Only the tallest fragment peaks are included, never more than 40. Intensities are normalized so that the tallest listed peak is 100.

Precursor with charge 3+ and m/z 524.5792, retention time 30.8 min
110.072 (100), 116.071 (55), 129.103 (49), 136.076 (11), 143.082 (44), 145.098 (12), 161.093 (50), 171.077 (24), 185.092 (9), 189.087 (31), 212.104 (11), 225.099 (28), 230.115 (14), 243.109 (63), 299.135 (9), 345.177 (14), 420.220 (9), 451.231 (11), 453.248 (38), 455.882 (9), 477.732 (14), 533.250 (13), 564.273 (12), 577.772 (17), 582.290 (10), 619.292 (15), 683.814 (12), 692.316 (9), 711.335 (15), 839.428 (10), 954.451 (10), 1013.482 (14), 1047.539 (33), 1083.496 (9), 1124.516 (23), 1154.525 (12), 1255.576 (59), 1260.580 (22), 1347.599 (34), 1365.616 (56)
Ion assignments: y2+ +HS 243.109; y4+ +PL 453.248; y5+ +E 582.290; y6+ +E 711.335; y7+ +K 839.428; y7++ 420.220; y8+ +D 954.451; y8++ 477.732; y9+ +E 1083.496; y10+ +A 1154.525; y10++ 577.772; y11+ +T 1255.576; y12++ +Q 692.316; b2+ +ST 189.087; y2-H2O+ 225.099; y5-H2O+ 564.273; y9-H2O++ 533.250; y11-H2O++ 619.292; y12-H2O+ 1365.616; y12-NH3++ 683.814; b2-H2O+ 171.077; b3-H2O+ 299.135; a2+ 161.093; internal TQ-H2O 212.104; internal TQ 230.115; imm H 110.072
What it could be:
1) STQTAEDKEEPLHS, 99%
Mods: none; Monoisotopic mass: 1570.7111 Da; Backbone bonds with an ion: 10 of 13; From protein: Heat shock protein 75 kDa, mitochondrial (TRAP1, Q12931); Neutral mass: 1570.716 Da; Order taken from the database: S1-T2, P11-L12, H13-S14

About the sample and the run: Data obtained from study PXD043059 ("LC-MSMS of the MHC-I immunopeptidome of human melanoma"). Origin (species): Homo sapiens. Sample conditions: extract: MHC class I immunoprecipitated peptides. Note that the peptides were measured with no protease digestion. MS instrument: orbitrap.